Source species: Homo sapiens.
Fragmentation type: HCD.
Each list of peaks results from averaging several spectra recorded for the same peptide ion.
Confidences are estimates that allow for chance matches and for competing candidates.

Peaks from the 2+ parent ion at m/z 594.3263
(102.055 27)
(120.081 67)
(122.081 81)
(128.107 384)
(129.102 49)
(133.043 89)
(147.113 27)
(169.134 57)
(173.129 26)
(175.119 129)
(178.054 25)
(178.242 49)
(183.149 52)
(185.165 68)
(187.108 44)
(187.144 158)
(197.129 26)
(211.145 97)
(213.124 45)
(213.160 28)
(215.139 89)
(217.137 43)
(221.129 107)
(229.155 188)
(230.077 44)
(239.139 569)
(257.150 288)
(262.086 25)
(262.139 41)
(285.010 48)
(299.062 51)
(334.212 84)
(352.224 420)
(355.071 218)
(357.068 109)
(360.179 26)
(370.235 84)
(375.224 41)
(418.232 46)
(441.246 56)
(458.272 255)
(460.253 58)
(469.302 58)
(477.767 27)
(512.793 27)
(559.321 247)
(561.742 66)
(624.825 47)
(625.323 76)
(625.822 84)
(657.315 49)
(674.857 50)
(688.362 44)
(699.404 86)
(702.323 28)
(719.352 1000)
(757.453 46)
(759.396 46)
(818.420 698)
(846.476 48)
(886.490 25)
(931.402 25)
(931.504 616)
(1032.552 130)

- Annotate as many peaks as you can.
  - 175.119: y1 +R
- 458.272: y4 +PVS
- 559.321: y5 +T
- 719.352: y6 +C[Carbamidomethyl]
- 360.179: y6++
- 818.420: y7 +V
- 931.504: y8 +L
- 1032.552: y9 +T
- 257.150: b2 +[Acetyl]-LT
- 370.235: b3 +L
- 469.302: b4 +V
- 441.246: y4-NH3
- 702.323: y6-NH3
- 239.139: b2-H2O
- 352.224: b3-H2O
- 128.107: a1
- 229.155: a2
- 169.134: internal PV-CO
- 185.165: internal LV-CO
- 187.108: internal VS
- 187.144: internal TL-CO
- 197.129: internal PV
- 213.160: internal LV
- 215.139: internal TL
- 262.086: internal C[Carbamidomethyl]T
- 133.043: imm. C(cam)

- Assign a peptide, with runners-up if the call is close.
  [Acetyl]-LTLVC[Carbamidomethyl]TPVSR
Certainty: 0.99

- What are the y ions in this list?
  y1, y4, y5, y6, y7, y8 and y9.

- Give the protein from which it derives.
  Keratin-associated protein 10-9 (KRTAP10-9, P60411), residues 43 to 52 (other genes whose proteins hold it: 1).